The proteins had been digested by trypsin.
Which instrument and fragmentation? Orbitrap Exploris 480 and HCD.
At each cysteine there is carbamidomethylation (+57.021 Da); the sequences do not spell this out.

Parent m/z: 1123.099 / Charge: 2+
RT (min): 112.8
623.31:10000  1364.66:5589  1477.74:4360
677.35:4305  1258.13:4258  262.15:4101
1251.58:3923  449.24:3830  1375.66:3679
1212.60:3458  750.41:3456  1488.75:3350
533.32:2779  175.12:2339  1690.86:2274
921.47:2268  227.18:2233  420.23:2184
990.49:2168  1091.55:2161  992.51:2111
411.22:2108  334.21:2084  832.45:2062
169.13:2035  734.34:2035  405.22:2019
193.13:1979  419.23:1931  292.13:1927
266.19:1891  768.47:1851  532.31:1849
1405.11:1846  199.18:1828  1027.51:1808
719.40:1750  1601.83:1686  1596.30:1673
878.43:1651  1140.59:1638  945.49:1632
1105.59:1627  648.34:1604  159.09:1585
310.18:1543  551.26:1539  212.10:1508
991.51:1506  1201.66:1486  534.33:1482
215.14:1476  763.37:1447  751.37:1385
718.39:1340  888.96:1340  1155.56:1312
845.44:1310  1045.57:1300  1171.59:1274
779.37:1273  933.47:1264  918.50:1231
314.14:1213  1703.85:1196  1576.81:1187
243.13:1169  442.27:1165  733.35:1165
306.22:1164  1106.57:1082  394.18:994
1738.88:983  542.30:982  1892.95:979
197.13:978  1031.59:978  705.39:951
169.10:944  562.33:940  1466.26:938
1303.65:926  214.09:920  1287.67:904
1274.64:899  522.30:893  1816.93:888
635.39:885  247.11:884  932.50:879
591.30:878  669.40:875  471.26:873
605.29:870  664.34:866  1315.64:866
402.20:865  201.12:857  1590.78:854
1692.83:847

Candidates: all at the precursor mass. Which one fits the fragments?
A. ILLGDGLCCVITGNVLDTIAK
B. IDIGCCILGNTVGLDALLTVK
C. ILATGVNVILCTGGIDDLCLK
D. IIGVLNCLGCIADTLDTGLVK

C fits best. Ion types: b and y; matched: 2 for A, 0 for B, 15 for C and 1 for D.

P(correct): 0.99
Peak assignments: 1364.66 = y12; 1477.74 = y13; 1251.58 = y11; 533.32 = y4; 1690.86 = y15; 227.18 = b2; 420.23 = y3; 990.49 = y9; 1091.55 = y10; 768.47 = b8; 199.18 = a2; 648.34 = y5; 763.37 = y6; 933.47 = y8; 1576.81 = y14; 669.40 = b7